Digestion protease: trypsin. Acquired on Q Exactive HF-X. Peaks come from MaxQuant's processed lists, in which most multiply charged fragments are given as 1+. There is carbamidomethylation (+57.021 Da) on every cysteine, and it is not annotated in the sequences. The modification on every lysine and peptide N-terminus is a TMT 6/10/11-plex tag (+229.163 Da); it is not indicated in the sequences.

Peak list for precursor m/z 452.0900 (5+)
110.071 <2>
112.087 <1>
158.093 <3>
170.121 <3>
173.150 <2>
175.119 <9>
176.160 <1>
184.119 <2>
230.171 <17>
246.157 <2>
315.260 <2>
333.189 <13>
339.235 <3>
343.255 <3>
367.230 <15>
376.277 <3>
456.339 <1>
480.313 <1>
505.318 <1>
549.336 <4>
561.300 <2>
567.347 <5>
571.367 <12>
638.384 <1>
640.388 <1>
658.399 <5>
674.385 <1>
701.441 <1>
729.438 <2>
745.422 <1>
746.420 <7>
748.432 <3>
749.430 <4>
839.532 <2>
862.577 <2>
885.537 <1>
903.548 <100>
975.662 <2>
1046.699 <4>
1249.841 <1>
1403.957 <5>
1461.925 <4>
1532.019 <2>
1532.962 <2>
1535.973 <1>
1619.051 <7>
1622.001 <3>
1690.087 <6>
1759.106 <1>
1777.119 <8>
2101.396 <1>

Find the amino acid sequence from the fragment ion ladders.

For the precursor at m/z 452.0900 in charge state 5+, the neutral mass is 2255.414 Da.

y series from the C-terminal end, starting value H2O + H+ (19.018):
y1 376.277: +357.259 = K(+229.16)
y2 505.318: +129.041 = E
y3 862.577: +357.259 = K(+229.16)
y4 975.662: +113.085 = L/I
y5 1046.699: +71.037 = A
y6 1403.957: +357.258 = K(+229.16)
y7 1532.019: +128.062 = Q
y8 1619.051: +87.032 = S
y9 1690.087: +71.036 = A
y10 1777.119: +87.032 = S
The whole peptide (MH+) lies 479.30 above the last y ion, matching perhaps H + L/I, after taking off the terminal +229.16 (order unknown)

Take a proton (1.007) as the start and read the b series from the N-terminus:
b1 367.230: +366.223 = H with the terminal +229.16
b2 480.313: +113.083 = L/I
b3 567.347: +87.034 = S
b4 638.384: +71.037 = A

The peptide assignment is HLSASQKALKEK, for which the calculated mass is 2255.414 Da. The steps do not tell L from I, so the letters chosen there are not shown by the ladders.

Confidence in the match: near certain
Peak identities: y1 376.28, y2 505.32, y3 862.58, y4 975.66, y5 1046.70, y6 1403.96, y7 1532.02, y8 1619.05, y9 1690.09, y10 1777.12, b1 367.23, b1(2+) 184.12, b2 480.31, b3 567.35, b4 638.38, y10-H2O 1759.11, b3-H2O 549.34, a1 339.24, immonium H 110.07, intact tag 230.17